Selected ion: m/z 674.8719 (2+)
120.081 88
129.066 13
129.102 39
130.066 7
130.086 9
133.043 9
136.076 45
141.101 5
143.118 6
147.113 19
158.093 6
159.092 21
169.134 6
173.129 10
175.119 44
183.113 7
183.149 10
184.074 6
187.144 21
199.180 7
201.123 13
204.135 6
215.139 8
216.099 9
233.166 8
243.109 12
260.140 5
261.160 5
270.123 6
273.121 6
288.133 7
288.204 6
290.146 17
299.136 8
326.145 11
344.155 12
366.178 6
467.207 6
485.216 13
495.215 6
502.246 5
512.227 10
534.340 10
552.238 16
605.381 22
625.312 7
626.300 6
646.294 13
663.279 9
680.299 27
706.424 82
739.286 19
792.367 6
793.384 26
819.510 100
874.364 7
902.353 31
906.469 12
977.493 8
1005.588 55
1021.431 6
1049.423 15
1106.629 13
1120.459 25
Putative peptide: AGNTWLTAFVLR (near certain, 99%)
Modifications: none
Formula: C63H97N17O16
Mass error: -0.5 ppm
Matched intensity: 53%
Bond coverage: 9 of 11
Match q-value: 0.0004
Specificity: one end was not made by the enzyme
Order not fixed by the main ion series: A1-G2, F9-V10
Peaks accounted for:
* 819.510 = y(7)
* 120.081 = immonium F
* 706.424 = y(6)
* 1005.588 = y(8)
* 175.119 = y(1)
* 605.381 = y(5)
* 159.092 = immonium W
* 187.144 = internal LT-28
* 1106.629 = y(9)
* 129.066 = b(2)
* 243.109 = b(3)
* 344.155 = b(4)
* 326.145 = b(4)-18
* 534.340 = y(4)
* 512.227 = b(5)-18
* 216.099 = internal NT
* 215.139 = internal LT
* 625.312 = b(6)-18
* 288.133 = internal TW
* 270.123 = internal TW-18
* 158.093 = y(1)-17
* 288.204 = y(2)
* 273.121 = internal GNT
* 260.140 = internal TW-28

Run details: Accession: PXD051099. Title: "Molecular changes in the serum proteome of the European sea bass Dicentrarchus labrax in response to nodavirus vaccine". The origin of the sample is Dicentrarchus labrax. Experimental condition: material: blood serum. Proteins were subjected to digestion with trypsin. The measurements were made on Orbitrap Exploris 480.